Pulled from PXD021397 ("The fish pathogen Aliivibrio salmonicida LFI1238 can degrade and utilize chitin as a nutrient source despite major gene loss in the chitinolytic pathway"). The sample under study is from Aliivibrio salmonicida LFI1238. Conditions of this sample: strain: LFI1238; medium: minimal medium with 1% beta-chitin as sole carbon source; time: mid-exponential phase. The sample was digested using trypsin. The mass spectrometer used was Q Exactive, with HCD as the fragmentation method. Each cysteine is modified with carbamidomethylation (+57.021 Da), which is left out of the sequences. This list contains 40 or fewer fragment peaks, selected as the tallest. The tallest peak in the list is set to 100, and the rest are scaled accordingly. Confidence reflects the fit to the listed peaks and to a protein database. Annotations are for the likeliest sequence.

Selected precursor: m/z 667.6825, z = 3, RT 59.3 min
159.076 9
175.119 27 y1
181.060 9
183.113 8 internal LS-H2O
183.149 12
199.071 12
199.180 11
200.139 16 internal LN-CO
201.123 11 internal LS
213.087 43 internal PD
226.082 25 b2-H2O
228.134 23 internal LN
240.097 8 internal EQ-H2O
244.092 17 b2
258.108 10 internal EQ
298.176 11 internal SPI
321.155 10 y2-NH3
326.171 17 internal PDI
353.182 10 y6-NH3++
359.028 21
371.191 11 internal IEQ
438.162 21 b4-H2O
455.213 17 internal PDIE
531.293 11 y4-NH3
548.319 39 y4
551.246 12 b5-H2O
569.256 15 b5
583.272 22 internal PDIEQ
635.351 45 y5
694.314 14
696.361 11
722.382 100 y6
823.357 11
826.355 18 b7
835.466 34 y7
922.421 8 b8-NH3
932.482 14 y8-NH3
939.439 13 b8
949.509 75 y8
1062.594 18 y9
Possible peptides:
* ENPDIEQLLNLSSPIYR (very high)
Monoisotopic mass: 2000.0215 Da | Mass error: +2.1 ppm | Explained intensity: 87% | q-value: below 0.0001 | Organism: Aliivibrio salmonicida | Observed mass: 2000.026 Da | Stretches of unproven order: E1-N2, P3-I5, E6-Q7, P14-Y16